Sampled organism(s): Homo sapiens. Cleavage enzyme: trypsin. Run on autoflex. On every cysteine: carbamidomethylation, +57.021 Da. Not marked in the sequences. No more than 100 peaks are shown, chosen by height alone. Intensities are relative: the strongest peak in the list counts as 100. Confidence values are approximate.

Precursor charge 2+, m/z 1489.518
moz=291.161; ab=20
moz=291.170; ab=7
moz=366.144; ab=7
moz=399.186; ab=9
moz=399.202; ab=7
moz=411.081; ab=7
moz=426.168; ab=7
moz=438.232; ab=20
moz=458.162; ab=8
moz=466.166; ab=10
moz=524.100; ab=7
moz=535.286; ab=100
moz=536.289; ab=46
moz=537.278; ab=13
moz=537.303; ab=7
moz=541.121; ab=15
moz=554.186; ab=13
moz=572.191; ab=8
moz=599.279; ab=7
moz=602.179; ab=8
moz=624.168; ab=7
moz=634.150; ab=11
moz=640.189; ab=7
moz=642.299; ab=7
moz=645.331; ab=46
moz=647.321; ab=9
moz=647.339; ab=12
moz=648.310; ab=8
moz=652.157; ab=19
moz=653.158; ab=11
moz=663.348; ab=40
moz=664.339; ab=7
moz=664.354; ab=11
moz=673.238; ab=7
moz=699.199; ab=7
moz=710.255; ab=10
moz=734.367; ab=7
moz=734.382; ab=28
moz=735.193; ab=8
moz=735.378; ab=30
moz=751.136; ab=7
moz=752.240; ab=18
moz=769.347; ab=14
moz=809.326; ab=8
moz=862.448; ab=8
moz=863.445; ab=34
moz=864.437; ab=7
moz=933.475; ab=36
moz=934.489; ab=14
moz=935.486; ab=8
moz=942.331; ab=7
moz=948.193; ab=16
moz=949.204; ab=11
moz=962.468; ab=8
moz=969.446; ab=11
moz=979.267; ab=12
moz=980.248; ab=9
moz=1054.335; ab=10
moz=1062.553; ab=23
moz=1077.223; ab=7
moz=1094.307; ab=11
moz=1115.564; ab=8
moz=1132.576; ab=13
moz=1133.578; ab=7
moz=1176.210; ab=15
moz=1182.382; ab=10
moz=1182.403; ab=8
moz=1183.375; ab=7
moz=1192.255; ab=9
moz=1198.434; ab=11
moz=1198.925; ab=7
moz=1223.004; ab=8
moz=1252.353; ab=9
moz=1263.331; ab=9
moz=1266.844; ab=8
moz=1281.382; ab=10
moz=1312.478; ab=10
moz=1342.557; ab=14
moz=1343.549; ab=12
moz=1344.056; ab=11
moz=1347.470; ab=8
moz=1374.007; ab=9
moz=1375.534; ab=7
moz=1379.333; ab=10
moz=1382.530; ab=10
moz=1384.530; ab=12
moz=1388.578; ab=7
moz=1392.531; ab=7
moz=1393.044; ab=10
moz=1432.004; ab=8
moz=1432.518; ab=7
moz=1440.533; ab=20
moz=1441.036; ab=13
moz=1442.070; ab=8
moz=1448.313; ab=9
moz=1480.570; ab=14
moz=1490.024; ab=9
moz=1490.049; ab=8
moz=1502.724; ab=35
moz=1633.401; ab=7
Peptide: S(ph)GDS(ph)DQT(ph)DEDGEPGSEAQAQAQPFGSK
How sure: probable
Modified residues: phosphorylation on S1, phosphorylation on S4 and phosphorylation on T7
Elemental formula: C109H167N32O60P3
Share of listed intensity explained: 41%
Bond coverage: 9 of 26
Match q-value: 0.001
Taxon: Homo sapiens
Stretches of unproven order: S1-E12, P13-E16, A17-Q18, G25-K27
Ions assigned: y3+ 291.170; y4+ 438.232; y5+ 535.286; y6+ 663.348; y7+ 734.382; y8+ 862.448; y9+ 933.475; y11+ 1132.576; y15+ 1502.724; y6-H2O+ 645.331; y11-NH3+ 1115.564; b5-H3PO4+ 524.100; b6-H3PO4+ 652.157; b8-H3PO4+ 948.193; b10-H3PO4+ 1192.255; precursor-H3PO4++ 1440.533; AQAQ internal 399.202; T(ph)DED internal 541.121; y5+ isotope 536.289; b6-H3PO4+ isotope 653.158; y6+ isotope 664.354; b8-H3PO4+ isotope 949.204; y11+ isotope 1133.578; precursor-H3PO4++ isotope 1441.036